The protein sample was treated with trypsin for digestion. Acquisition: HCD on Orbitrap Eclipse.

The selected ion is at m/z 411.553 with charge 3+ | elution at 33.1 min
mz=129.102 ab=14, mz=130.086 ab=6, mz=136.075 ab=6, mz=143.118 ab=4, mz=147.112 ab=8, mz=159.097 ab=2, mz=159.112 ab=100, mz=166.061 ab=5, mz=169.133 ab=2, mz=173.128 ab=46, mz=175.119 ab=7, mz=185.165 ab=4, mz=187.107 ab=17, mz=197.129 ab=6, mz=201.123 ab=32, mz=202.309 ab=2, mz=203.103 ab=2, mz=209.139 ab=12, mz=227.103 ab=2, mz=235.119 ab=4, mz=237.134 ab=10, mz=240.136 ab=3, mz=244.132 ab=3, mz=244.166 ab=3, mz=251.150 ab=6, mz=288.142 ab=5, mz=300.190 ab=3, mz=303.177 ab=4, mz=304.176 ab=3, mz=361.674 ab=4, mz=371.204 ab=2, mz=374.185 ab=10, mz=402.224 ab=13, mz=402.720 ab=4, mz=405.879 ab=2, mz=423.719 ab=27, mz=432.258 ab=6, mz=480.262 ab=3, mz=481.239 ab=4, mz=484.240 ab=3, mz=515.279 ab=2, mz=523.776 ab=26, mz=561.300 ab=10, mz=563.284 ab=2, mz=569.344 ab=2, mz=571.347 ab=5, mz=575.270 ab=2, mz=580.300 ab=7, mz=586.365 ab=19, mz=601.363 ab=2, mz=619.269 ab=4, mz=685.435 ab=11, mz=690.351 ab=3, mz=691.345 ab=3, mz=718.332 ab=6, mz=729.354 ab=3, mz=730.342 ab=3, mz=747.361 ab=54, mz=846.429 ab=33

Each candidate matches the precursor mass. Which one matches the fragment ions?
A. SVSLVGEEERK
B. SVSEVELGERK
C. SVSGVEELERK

Choice A (SVSLVGEEERK).

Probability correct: 0.99
What each peak is: a2 (159.112) | y6 (747.361) | SL-CO internal (173.128) | y7 (846.429) | SL internal (201.123) | y7²⁺ (423.719) | y9²⁺ (523.776) | b2 (187.107) | y1-H2O (129.102) | y6²⁺ (374.185) | y4 (561.300) | y1 (147.112) | y3 (432.258) | y1-NH3 (130.086) | y8²⁺ (480.262) | VSL internal (300.190) | y6-H2O (729.354) | y6-NH3 (730.342) | parent-NH3³⁺ (405.879)